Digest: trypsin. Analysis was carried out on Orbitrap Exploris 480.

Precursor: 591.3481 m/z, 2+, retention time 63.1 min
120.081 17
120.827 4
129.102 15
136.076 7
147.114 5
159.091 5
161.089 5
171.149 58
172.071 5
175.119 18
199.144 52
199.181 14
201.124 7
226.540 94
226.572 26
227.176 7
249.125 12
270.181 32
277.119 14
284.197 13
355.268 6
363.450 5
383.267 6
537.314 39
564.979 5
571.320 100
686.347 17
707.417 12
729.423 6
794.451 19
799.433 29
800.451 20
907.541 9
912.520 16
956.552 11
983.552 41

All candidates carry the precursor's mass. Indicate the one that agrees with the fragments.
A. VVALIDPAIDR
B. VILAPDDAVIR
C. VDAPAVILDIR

Candidate A: VVALIDPAIDR. The number of matched b and y ions is 9 for A, 1 for B and 1 for C.

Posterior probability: 99%
Assignments: a2 171.15, y1 175.12, b2 199.14, internal-LI-CO 199.18, internal-LI 227.18, b3 270.18, internal-VAL 284.20, a4 355.27, b4 383.27, y5 571.32, y6 686.35, y7 799.43, y8 912.52, y9 983.55